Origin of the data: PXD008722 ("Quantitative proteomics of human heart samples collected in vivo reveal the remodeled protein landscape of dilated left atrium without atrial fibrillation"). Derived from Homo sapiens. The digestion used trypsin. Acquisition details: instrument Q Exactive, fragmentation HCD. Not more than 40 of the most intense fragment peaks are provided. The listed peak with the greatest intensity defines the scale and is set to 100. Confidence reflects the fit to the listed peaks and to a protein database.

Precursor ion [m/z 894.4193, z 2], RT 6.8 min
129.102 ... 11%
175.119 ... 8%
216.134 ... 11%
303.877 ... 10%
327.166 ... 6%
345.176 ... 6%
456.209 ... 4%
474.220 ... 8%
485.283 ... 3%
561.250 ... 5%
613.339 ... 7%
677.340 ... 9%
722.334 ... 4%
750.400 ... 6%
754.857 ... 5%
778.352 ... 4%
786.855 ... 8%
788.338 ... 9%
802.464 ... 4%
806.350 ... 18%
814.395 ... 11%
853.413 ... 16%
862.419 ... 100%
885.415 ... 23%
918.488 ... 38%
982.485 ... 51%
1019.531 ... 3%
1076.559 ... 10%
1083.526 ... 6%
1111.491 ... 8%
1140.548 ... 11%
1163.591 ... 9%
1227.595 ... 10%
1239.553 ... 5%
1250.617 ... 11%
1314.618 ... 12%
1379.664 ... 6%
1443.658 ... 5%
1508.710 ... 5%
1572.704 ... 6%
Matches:
1. SKEESSGTPAHQM[Oxidation]NLR [99%]
Modified residues: oxidation on M13; Formula: C71H118N24O28S; Precursor error: -1.5 ppm; Cleavages seen: 11 of 15; Measured neutral mass: 1786.824 Da
Matched peaks:
175.119  y1
216.134  b2
327.166  b3-H2O
345.176  b3
456.209  b4-H2O
474.220  b4
485.283  y4-CH4SO
561.250  b5
613.339  y5-CH4SO
677.340  y5
722.334  y13²⁺
750.400  y6-CH4SO
754.857  y14-CH4SO²⁺
778.352  a8
786.855  y14²⁺
788.338  b8-H2O
806.350  b8
814.395  y6
862.419  precursor-CH4SO²⁺
885.415  precursor-H2O²⁺
918.488  y8-CH4SO
982.485  y8
1019.531  y9-CH4SO
1076.559  y10-CH4SO
1083.526  y9
1111.491  b11
1140.548  y10
1163.591  y11-CH4SO
1227.595  y11
1239.553  b12
1250.617  y12-CH4SO
1314.618  y12
1379.664  y13-CH4SO
1443.658  y13
1508.710  y14-CH4SO
1572.704  y14